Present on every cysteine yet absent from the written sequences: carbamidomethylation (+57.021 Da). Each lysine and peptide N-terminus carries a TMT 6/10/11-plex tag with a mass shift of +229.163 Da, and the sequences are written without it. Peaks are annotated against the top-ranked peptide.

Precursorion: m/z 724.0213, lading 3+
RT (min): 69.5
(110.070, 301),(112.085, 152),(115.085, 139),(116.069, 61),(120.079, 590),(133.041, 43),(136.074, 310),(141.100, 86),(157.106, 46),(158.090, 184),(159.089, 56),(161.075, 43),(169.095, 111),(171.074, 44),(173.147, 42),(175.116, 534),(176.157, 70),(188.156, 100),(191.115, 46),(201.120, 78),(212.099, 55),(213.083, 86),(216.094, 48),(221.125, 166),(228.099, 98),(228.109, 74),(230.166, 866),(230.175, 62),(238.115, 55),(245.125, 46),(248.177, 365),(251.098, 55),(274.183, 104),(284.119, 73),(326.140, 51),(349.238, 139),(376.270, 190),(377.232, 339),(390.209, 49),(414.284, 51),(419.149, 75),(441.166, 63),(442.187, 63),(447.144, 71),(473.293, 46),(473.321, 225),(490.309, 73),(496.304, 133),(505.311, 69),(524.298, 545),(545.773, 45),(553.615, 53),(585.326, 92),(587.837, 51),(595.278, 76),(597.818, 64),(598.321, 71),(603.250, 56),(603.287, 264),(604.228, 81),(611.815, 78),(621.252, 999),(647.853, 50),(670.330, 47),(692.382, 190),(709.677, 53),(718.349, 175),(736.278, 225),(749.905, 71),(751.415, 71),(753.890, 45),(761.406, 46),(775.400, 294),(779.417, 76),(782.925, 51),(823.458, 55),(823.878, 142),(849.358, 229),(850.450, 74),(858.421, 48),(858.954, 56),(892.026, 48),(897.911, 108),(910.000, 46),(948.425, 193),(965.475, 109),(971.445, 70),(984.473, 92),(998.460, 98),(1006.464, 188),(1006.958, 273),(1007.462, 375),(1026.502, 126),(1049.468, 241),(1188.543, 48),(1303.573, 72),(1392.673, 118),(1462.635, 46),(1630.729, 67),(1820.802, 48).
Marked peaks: y1 +R = 175.12 | y5 = 621.25 | y6 +D = 736.28 | y7 +I = 849.36 | y8 +V = 948.43 | y9 +T = 1049.47 | y10(2+) +R = 603.29 | y15(2+) = 823.88 | b1 +F = 377.23 | b2 +F = 524.30 | b4 +PA = 692.38 | b5 +S = 779.42 | b6 +A = 850.45 | b7 +D = 965.48 | b9(2+) +RT = 611.82 | b12(2+) +VID = 775.40 | b16(2+) = 998.46 | y1-18 = 157.11 | y1-17 = 158.09 | y4-17 = 441.17 | y5-17 = 604.23 | y10-17 = 1188.54 | y11-17 = 1303.57 | b5-18 = 761.41 | a1 = 349.24 | a2 = 496.30 | p-17(3+) = 718.35 | int PA-28 = 141.10 | int PA = 169.10 | int TV = 201.12 | int FP = 245.13 | int PASAD = 442.19 | int YN(-nh3)GE = 447.14 | Imm-R-17 = 112.09 | Imm-F = 120.08 | Imm-Y = 136.07 | intact tag = 230.17
Possible sequences:
  FFPASADRTVIDYN(-nh3)GER 70%
  something else 30%
Precursor neutral mass: 2169.042 Da

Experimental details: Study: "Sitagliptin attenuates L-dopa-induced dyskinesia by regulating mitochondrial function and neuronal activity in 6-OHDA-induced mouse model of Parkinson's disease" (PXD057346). The sample was prepared from Mus musculus. Recorded for this sample: run type: fraction series; material: striatum; mixed conditions: vehicle + L-dopa and sitagliptin + L-dopa; fraction: fraction 03. The proteins were cleaved with trypsin. Which instrument and fragmentation? Orbitrap Exploris 240 and HCD.